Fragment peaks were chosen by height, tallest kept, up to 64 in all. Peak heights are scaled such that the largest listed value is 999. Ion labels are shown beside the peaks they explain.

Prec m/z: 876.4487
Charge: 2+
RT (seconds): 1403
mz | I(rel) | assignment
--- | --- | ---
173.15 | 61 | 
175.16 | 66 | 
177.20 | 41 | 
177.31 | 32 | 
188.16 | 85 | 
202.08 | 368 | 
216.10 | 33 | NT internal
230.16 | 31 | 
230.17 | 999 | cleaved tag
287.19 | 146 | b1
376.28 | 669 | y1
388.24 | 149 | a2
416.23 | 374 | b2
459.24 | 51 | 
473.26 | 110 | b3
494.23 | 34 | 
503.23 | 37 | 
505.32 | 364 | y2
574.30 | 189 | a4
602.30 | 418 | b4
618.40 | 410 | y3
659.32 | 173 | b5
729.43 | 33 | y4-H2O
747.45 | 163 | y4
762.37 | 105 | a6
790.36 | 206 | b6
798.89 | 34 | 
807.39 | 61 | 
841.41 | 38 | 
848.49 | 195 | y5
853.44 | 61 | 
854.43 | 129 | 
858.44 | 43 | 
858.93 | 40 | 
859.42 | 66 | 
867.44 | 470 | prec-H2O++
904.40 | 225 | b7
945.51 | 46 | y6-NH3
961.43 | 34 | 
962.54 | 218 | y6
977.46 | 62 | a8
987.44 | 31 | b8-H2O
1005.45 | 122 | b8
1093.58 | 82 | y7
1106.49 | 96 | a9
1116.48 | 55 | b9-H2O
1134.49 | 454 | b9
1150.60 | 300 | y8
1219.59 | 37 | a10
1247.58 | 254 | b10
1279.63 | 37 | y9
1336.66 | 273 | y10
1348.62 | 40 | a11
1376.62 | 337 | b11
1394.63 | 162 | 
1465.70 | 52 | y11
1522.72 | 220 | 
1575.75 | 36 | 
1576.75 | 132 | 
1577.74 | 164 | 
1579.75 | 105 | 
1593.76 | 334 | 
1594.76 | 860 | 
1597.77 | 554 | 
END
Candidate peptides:
1. (tmt)-GEGEGMNTELEK(tmt) (99%)
Calculated mass: 1750.8813 Da
Share of listed intensity explained: 67%
Backbone bonds with an ion: 11 of 11
Cleavage: one end was not made by the enzyme
Stretches of unproven order: none

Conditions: Species of origin: Chryseobacterium sp. P567. The sample: strain: WX1; material: cells; time: 24 h; medium: doxycycline degradation medium. Proteins were proteolysed with trypsin. Mass spectrometer: Orbitrap Exploris 480. Fragmentation method: HCD.